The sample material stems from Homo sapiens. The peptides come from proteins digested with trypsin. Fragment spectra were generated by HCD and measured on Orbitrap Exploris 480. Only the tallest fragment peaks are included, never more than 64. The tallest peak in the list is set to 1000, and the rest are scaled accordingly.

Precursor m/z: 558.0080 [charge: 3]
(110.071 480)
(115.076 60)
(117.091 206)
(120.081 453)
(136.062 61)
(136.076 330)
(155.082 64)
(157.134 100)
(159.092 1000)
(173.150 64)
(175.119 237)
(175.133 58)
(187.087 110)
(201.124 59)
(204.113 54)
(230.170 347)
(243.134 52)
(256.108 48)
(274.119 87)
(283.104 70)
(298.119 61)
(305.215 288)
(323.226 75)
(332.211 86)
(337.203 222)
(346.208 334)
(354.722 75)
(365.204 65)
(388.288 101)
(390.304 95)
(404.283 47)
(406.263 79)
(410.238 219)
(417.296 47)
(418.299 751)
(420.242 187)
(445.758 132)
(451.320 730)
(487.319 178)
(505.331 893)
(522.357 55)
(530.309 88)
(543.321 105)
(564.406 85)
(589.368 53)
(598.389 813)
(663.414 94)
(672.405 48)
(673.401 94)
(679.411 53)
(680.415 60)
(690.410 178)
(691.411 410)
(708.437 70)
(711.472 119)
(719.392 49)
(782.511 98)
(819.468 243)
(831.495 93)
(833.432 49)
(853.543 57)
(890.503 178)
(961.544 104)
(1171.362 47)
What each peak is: [(451.320, "y1"), (598.389, "y2"), (711.472, "y3"), (782.511, "y4"), (853.543, "y5"), (418.299, "b1"), (505.331, "b2"), (691.411, "b3"), (819.468, "b4"), (890.503, "b5"), (961.544, "b6"), (487.319, "b2-H2O"), (673.401, "b3-H2O"), (390.304, "a1"), (663.414, "a3"), (256.108, "SW-H2O internal"), (274.119, "SW internal"), (120.081, "immonium F"), (159.092, "immonium W"), (305.215, "intact tag")]
Match: (tmtpro)-ISWQAAIFK(tmtpro) - 99%
Mods: a TMTpro tag on the N-terminus and a TMTpro tag on K9 | Monoisotopic mass: 1671.0005 Da | Precursor error: +1.0 ppm | Share of listed intensity explained: 57% | Bond coverage: 8 of 8 | Precursor neutral mass: 1671.002 Da | Order taken from the database: none